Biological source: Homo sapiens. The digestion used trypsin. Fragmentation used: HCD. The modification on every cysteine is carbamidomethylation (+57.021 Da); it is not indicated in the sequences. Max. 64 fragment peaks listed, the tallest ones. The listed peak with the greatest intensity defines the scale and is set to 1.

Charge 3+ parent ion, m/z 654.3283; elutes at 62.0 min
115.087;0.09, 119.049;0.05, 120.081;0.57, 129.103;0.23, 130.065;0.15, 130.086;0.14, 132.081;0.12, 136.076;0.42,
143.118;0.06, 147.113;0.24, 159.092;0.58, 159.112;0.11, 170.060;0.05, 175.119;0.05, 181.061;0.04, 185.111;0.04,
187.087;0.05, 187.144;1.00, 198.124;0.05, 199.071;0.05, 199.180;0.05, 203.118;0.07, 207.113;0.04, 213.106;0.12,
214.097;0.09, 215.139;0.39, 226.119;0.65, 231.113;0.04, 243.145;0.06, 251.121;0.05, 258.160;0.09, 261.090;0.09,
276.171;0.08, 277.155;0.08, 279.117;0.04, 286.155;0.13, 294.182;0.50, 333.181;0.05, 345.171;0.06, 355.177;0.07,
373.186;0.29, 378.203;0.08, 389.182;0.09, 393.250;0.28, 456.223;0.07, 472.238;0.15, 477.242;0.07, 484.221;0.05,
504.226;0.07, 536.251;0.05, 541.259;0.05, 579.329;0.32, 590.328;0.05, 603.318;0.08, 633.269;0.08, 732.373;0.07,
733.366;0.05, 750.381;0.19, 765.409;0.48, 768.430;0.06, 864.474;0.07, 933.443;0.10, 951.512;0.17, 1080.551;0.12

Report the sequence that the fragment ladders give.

Neutral mass 1959.963 Da (precursor m/z 654.3283, 3+).

From a start of water plus a proton (19.018), the y ions read from the C-terminal end:
y1 147.113: +128.095 = K
y2 294.182: +147.069 = F
y3 393.250: +99.068 = V
y4 579.329: +186.079 = W
y5 765.409: +186.080 = W
y6 864.474: +99.065 = V
y7 951.512: +87.038 = S
y8 1080.551: +129.039 = E
Taking the last y ion from MH+ leaves 880.42 = a gap (residues unknown)

In the b series, reading runs from the N-terminus and begins at a proton (1.007):
b2 215.139: +214.132 = possibly L/I + T (order not shown)
b3 378.203: +163.064 = Y
b5 603.318: +225.115 = possibly P + Q (order not shown)
b6 750.381: +147.063 = F

Across the two ladders, b 750.381 to the complement of y 1080.551: 131.05 = M

Reading, N- to C-terminus: [gap 214.132]Y[gap 225.115]FMESVWWVFK (unresolved stretches are given as masses).

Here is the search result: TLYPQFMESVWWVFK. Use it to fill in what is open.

214.132 Da is TL, whose residues add up to 214.132.
225.115 Da is PQ, whose residues add up to 225.111.
Total: 1959.959 Da calculated, 1959.963 Da from the precursor.

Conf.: firm
Identified fragments:
147.113 y1
294.182 y2
393.250 y3
579.329 y4
765.409 y5
864.474 y6
951.512 y7
1080.551 y8
215.139 b2
378.203 b3
603.318 b5
750.381 b6
129.103 y1-H2O
130.086 y1-NH3
276.171 y2-H2O
277.155 y2-NH3
732.373 b6-H2O
187.144 a2
198.124 internal-PQ-CO
226.119 internal-PQ
251.121 internal-FM-CO
258.160 internal-VW-CO
261.090 internal-ME
279.117 internal-FM
286.155 internal-VW
373.186 internal-PQF
389.182 internal-YPQ
472.238 internal-VWW
504.226 internal-PQFM
536.251 internal-YPQF
633.269 internal-PQFME
120.081 imm(F)
136.076 imm(Y)
159.092 imm(W)